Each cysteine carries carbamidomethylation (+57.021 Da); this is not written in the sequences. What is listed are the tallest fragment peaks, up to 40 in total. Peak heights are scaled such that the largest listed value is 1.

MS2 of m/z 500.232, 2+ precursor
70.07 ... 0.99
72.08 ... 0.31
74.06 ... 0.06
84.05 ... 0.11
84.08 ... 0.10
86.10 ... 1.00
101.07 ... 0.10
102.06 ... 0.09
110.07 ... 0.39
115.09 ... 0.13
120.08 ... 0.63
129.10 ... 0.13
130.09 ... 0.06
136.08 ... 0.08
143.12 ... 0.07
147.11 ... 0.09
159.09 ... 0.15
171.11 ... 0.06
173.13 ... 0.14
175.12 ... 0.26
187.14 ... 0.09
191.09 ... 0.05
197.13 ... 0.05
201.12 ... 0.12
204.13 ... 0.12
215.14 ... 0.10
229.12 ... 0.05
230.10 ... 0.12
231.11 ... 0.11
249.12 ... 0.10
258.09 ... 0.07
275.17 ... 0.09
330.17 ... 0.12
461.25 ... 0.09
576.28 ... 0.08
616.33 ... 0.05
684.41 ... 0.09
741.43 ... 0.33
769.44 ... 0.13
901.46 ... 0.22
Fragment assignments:
147.11,y(1) +K
204.13,y(2) +G
275.17,y(3) +A
461.25,y(4) +W
576.28,y(5) +D
129.10,y(1)-H2O
130.09,y(1)-NH3
102.06,a(1)
249.12,a(2)
84.05,imm. E-H2O
84.08,imm. K-NH3
120.08,imm. F
159.09,imm. W
Top candidate: EFFDWAGK
Assignment confidence: 99%
Formula: C49H62N10O13
Intensity explained: 26%
Backbone bonds with an ion: 5 of 7
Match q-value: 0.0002
Protein: F420-dependent glucose-6-phosphate dehydrogenase (fgd2, A0ABY3YS27)
Residues: 305-312
Order not shown by the fragments: E1-F3

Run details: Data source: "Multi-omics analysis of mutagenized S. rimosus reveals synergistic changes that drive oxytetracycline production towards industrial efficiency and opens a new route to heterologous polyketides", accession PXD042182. The sample was taken from Streptomyces rimosus subsp. rimosus. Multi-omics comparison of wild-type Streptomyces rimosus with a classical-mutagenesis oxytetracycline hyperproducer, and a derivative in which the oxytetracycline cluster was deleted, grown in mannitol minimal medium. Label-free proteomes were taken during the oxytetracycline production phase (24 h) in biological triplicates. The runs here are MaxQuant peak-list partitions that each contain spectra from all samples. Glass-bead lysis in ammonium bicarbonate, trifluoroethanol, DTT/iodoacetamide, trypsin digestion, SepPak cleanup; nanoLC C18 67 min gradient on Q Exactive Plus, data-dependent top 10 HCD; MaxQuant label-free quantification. Experimental condition: material: cells. Enzyme: trypsin. The peak lists were processed by MaxQuant, which moves fragments of known charge to their 1+ m/z.